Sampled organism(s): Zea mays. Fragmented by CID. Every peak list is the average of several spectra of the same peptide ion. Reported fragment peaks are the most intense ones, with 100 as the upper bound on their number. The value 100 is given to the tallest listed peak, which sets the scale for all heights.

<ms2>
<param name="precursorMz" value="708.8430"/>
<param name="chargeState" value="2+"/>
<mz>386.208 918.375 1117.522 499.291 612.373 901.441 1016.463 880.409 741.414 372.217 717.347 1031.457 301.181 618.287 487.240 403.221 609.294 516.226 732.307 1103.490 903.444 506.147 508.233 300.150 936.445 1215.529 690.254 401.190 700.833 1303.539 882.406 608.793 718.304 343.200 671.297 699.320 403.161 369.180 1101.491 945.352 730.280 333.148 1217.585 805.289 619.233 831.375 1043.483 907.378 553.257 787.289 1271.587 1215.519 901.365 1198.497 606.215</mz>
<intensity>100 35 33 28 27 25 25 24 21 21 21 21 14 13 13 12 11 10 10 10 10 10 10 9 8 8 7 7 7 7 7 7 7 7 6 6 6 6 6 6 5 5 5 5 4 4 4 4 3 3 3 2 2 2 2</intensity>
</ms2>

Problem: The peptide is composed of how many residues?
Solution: The peptide is 13 residues long.

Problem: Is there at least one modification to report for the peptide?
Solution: Yes, modified as follows: carbamidomethylation on C6.

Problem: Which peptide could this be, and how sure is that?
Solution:
#1 AEVTDC[+57.0215]ELIPGGR (confidence 99%)

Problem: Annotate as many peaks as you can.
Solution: 386.208 is y4, 918.375 is b8, 1117.522 is y10, 499.291 is y5, 612.373 is y6, 901.441 is y8, 1016.463 is y9, 741.414 is y7, 1031.457 is b9, 516.226 is b5, 506.147 is internal-TDC[+57.0215]E, 300.150 is b3, 608.793 is y11²⁺, 403.161 is internal-C[+57.0215]EL, 369.180 is y4-NH3, 805.289 is b7

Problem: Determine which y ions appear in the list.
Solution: y4, y5, y6, y7, y8, y9, y10 and y11.

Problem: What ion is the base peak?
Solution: That's y4 at m/z 386.208, in other words the last 4 residues (PGGR), charge 1+.

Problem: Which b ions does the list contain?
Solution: b3, b5, b7, b8 and b9.